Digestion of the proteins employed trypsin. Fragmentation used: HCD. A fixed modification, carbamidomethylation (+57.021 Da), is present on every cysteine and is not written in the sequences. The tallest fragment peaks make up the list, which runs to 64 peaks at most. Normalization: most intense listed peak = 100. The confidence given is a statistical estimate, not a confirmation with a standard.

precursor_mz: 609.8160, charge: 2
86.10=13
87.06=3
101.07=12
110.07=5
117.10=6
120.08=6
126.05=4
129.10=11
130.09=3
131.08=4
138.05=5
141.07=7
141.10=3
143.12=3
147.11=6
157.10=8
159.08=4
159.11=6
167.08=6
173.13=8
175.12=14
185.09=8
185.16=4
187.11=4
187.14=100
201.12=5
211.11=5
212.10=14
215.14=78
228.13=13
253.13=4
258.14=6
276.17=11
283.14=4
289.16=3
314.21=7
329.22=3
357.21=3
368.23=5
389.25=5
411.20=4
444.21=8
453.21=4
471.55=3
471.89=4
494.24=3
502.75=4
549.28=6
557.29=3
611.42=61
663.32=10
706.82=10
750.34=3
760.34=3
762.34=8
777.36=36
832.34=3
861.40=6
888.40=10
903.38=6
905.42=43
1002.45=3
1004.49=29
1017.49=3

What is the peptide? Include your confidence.
1. TLVQNNCLTR (confidence 99%)

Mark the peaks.
86.10 -> L/I immonium, 87.06 -> N immonium, 101.07 -> Q immonium, 175.12 -> y_1, 187.14 -> a_2, 215.14 -> b_2, 228.13 -> internal VQ, 276.17 -> y_2, 314.21 -> b_3, 389.25 -> y_3, 444.21 -> y_7-H2O^2, 453.21 -> y_7^2, 494.24 -> y_8-NH3^2, 502.75 -> y_8^2, 549.28 -> y_4, 663.32 -> y_5, 760.34 -> y_6-NH3, 777.36 -> y_6, 888.40 -> y_7-NH3, 905.42 -> y_7, 1004.49 -> y_8

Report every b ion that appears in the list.
b2 and b3.